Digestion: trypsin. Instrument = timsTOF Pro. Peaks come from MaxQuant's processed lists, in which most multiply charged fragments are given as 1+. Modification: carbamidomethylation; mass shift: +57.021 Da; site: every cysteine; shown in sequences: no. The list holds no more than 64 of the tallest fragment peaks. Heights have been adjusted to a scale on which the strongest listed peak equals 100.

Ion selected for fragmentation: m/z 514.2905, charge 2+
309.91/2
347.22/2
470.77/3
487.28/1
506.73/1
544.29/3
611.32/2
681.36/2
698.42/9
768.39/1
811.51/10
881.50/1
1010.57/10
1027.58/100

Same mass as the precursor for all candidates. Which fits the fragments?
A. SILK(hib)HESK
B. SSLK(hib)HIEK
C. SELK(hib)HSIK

Which one? C, SELK(hib)HSIK. The b and y ions that match come to 1 for A, 1 for B and 7 for C.

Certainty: fairly confident
Peaks accounted for: 347.22 -> y(3); 698.42 -> y(5); 811.51 -> y(6); 470.77 -> y(7)++; 544.29 -> b(4); 681.36 -> b(5); 768.39 -> b(6); 1027.58 -> parent